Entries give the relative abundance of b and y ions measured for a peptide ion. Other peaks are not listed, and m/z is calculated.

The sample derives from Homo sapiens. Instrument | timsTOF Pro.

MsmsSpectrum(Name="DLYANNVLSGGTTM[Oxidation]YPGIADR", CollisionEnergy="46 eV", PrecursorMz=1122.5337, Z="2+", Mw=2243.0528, mz_values=np.array([290.146, 361.183, 392.182, 463.219, 474.267, 531.289, 577.262, 628.341, 691.305, 790.373, 791.405, 903.457, 938.440, 990.489, 1039.488, 1047.510, 1104.532, 1140.535, 1197.557, 1205.580, 1254.578, 1306.627, 1341.610, 1453.663, 1454.694, 1553.763, 1616.726, 1667.806]), intensity_values=np.array([25, 24, 21, 16, 22, 16, 20, 100, 15, 93, 41, 27, 25, 15, 18, 11, 10, 13, 20, 9, 20, 9, 20, 6, 36, 6, 5, 7]), ann=["y2", "y3", "b3", "b4", "y4", "y5", "b5", "y6", "b6", "b7", "y7", "b8", "y8", "b9", "y9", "b10", "b11", "y10", "y11", "b12", "y12", "b13", "y13", "b14", "y14", "y15", "b15", "y16"])

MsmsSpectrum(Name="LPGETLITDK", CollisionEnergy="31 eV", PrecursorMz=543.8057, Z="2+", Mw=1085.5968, mz_values=np.array([262.140, 363.187, 476.271, 498.256, 611.340, 690.403, 819.446, 876.467, 940.499, 973.520]), intensity_values=np.array([52, 32, 40, 35, 23, 53, 25, 100, 39, 58]), ann=["y2", "y3", "y4", "b5", "b6", "y6", "y7", "y8", "b9", "y9"])

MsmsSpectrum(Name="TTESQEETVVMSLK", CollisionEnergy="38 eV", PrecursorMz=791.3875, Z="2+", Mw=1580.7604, mz_values=np.array([203.103, 260.197, 332.145, 347.229, 478.269, 547.236, 577.338, 676.406, 777.454, 805.321, 906.369, 906.496, 1035.539, 1104.505, 1163.598, 1235.546, 1250.630, 1379.672]), intensity_values=np.array([79, 51, 45, 58, 100, 66, 67, 36, 66, 31, 30, 37, 63, 16, 43, 6, 48, 18]), ann=["b2", "y2", "b3", "y3", "y4", "b5", "y5", "y6", "y7", "b7", "b8", "y8", "y9", "b10", "y10", "b11", "y11", "y12"])

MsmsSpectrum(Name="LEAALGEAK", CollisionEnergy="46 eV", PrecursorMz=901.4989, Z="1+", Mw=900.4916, mz_values=np.array([314.171, 404.214, 498.292, 517.298, 588.335, 659.372, 684.356, 755.393]), intensity_values=np.array([100, 48, 24, 39, 21, 62, 50, 29]), ann=["b3", "y4", "b5", "y5", "y6", "y7", "b7", "b8"])